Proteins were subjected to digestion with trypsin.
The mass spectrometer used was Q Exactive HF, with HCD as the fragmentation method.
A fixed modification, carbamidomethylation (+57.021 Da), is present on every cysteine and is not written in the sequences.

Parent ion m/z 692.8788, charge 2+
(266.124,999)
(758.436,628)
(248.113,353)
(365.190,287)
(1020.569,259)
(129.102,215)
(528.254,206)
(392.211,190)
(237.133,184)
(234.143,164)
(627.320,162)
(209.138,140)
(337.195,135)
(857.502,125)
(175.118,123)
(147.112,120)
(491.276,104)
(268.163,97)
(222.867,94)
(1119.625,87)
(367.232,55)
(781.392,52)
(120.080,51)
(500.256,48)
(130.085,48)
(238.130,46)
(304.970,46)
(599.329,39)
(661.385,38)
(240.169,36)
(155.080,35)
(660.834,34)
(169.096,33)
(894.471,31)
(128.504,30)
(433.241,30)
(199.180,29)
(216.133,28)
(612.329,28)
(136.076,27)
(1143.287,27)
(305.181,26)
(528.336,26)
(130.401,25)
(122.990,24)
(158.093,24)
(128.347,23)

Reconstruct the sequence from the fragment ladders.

With m/z 692.8788 and charge 2+, the precursor has a neutral mass of 1383.743 Da.

We read the y series from the C-terminus, starting from water plus a proton (19.018):
y1 147.112: +128.094 = K
y2 234.143: +87.031 = S
y3 305.181: +71.038 = A
y4 392.211: +87.030 = S
y5 491.276: +99.065 = V
y7 661.385: +170.109 = possibly A + V, or G + L/I
y8 758.436: +97.051 = P
y9 857.502: +99.066 = V
y10 1020.569: +163.067 = Y
y11 1119.625: +99.056 = V
MH+ minus the last y ion: 265.13 = possibly H + Q

b series (read from the N-terminus; start 1.007, a proton):
b ion 266.124: +265.117 = possibly H + Q
b ion 365.190: +99.066 = V
b ion 528.254: +163.064 = Y
b ion 627.320: +99.066 = V
b ion 781.392: +154.072 = possibly G + P
b ion 894.471: +113.079 = L/I

Between the cleavages of b 781.392 and y 661.385, by the precursor mass: 57.02 = G

Together the steps give {265.117}VYVPGLVSASK, with each open stretch written as its mass. Any L could be I.

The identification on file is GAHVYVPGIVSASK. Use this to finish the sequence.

The gap of 265.117 is GAH, calculated 265.117.
Peptide mass: 1383.751 Da (calculated).

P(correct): 99%
Assignments:
ion	m/z
b3	266.12
y8	758.44
b3-H2O	248.11
b4	365.19
y10	1020.57
y1-H2O	129.10
b5	528.25
y4	392.21
internal HV	237.13
y2	234.14
b6	627.32
internal HV-CO	209.14
a4	337.20
y9	857.50
y1	147.11
y5	491.28
internal PGI	268.16
y11	1119.63
internal VPGI	367.23
b8	781.39
a5	500.26
y1-NH3	130.09
a3	238.13
a6	599.33
y7	661.39
internal PG	155.08
b9	894.47
y2-H2O	216.13
immonium Y	136.08
y3	305.18